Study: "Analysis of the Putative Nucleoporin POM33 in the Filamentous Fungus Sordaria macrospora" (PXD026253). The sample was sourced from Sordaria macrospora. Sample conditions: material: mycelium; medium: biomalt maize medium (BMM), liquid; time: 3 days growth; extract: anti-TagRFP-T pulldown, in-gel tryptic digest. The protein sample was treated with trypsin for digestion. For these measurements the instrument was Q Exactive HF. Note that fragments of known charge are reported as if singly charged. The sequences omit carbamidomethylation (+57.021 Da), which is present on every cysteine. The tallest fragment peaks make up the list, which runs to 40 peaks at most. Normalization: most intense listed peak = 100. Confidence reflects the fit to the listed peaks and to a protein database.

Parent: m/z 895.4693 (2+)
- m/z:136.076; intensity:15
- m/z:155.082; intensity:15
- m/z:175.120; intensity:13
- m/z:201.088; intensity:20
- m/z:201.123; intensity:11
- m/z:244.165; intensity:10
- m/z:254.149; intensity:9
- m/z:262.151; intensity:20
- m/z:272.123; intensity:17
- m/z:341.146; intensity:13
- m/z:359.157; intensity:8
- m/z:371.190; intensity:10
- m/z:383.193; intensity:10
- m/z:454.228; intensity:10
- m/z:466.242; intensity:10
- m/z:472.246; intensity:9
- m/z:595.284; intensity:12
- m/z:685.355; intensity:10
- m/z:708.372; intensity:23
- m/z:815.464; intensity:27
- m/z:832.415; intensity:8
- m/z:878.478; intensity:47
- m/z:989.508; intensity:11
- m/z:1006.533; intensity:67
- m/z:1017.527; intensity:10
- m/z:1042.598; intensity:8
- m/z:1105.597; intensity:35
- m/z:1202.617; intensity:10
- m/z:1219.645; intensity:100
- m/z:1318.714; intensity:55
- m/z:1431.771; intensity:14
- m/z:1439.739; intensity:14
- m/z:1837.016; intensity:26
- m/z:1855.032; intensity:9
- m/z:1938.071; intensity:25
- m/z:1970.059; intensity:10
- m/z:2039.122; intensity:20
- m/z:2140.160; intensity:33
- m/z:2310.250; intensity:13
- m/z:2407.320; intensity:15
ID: AEASLVNVQGILEQYR [highly likely]
Mods: none
Elemental formula: C78H128N22O26
Calculated monoisotopic mass: 1788.9370 Da
Intensity explained: 65%
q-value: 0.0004
Organism: Sordaria macrospora
Order not fixed by the main ion series: A1-E2, G10-I11, Q14-Y15
What each peak is:
136.08 → immonium Y
175.12 → y1
201.09 → b2
201.12 → int SL
272.12 → b3
341.15 → b4-H2O
359.16 → b4
371.19 → int LEQ
454.23 → b5-H2O
466.24 → y3
472.25 → b5
595.28 → y4
685.36 → b7
708.37 → y5
878.48 → y7
989.51 → y8-NH3
1006.53 → y8
1105.60 → y9
1202.62 → y10-NH3
1219.65 → y10
1318.71 → y11
1431.77 → y12